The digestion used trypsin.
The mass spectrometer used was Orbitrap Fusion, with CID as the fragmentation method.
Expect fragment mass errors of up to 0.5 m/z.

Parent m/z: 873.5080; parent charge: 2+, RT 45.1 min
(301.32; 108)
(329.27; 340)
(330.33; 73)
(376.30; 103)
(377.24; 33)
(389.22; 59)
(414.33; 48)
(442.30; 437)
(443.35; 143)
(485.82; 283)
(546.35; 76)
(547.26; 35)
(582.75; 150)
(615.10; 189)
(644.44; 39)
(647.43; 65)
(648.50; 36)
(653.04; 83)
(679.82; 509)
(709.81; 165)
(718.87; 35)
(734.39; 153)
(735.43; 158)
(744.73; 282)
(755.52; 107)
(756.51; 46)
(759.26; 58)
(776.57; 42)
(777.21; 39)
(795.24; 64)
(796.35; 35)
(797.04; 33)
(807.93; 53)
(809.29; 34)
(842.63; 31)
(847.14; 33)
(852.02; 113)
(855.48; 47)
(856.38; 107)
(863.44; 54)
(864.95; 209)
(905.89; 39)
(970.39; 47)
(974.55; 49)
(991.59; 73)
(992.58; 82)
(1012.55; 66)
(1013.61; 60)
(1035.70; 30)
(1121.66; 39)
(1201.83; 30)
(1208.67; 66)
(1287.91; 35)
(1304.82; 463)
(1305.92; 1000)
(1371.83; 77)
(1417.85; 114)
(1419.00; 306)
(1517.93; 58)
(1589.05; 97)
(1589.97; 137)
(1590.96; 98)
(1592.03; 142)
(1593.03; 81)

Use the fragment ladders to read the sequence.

The 2+ precursor ion, m/z 873.5080, has neutral mass 1745.001 Da.

y-ion series, C-terminus onward, starting at 19.018 (water plus a proton):
y1 376.30: +357.28 = K(+229.16)
y? 546.35: +170.05 = a gap consistent with A + V, or G + L/I
y? 647.43: +101.08 = T
y? 734.39: +86.96 = S
y? 863.44: +129.05 = E
y? 991.59: +128.15 = Q
y? 1304.82: +313.23 = a gap of unknown composition
y? 1417.85: +113.03 = L/I
End of the y ladder to MH+: 328.16 = V with the terminal +229.16

For the b series, read from the N-terminus and start from a proton (1.007):
b1 329.27: +328.26 = V with the terminal +229.16
b2 442.30: +113.03 = L/I
b? 755.52: +313.22 = a gap of unknown composition
b? 1012.55: +257.03 = a gap consistent with A + W, or C(+57.02) + P, or E + Q, or R + T

So far the sequence reads [TMT6plex]-VL{313.22}QEST{170.05}K[TMT6plex], with masses in place of the unread parts. Read L as L or I.

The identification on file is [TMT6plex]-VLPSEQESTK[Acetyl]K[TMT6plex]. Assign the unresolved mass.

PSE weighs 313.127, for the gap of 313.22.
K[Acetyl] weighs 170.106, for the gap of 170.05.
The peptide's calculated mass is 1744.998 Da.

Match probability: 99%
Annotated peaks:
  301.32 a1
  329.27 b1
  376.30 y1
  377.24 y1 13C
  414.33 a2
  442.30 b2
  443.35 b2 13C
  546.35 y2
  547.26 y2 13C
  647.43 y3
  648.50 y3 13C
  653.04 y9++
  709.81 y10++
  734.39 y4
  755.52 b5
  756.51 b5 13C
  855.48 a6
  863.44 y5
  974.55 y6-NH3
  991.59 y6
  1012.55 b7
  1304.82 y9
  1417.85 y10